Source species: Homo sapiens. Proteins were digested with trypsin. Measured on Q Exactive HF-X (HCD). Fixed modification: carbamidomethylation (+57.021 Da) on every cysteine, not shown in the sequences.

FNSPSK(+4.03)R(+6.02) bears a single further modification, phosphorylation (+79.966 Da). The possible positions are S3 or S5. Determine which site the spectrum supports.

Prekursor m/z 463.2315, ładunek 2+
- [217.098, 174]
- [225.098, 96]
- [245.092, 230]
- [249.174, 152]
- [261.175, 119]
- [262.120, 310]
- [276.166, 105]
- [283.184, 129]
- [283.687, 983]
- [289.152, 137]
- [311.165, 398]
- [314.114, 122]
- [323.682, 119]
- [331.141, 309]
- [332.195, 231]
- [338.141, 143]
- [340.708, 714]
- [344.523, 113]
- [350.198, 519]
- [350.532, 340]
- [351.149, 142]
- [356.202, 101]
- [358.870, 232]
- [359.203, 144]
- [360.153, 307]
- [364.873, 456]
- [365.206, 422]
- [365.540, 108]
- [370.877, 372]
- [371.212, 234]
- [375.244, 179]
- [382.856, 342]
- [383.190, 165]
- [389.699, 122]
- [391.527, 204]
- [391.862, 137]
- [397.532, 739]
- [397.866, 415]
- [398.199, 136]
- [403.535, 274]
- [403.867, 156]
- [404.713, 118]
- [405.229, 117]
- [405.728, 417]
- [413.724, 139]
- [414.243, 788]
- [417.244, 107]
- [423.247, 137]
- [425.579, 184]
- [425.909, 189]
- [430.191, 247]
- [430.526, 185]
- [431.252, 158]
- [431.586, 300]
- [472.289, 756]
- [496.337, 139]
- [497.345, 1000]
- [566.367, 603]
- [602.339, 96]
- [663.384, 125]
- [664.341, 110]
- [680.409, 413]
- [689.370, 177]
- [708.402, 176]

With the modification at S3, the peptide reads FNS(+79.97)PSK(+4.03)R(+6.02). y4++ at 249.174 and y4+ at 497.345 will fit S3 but will not fit S5.

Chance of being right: 95%
Fragment annotation: 497.35 y4+ | 249.17 y4++ | 664.34 y5+ | 389.70 y6++ | 262.12 b2+ | 566.37 y5-H3PO4+ | 283.69 y5-H3PO4++ | 680.41 y6-H3PO4+ | 340.71 y6-H3PO4++ | 245.09 b2-NH3+ | 331.14 b3-H3PO4+ | 414.24 precursor-H3PO4++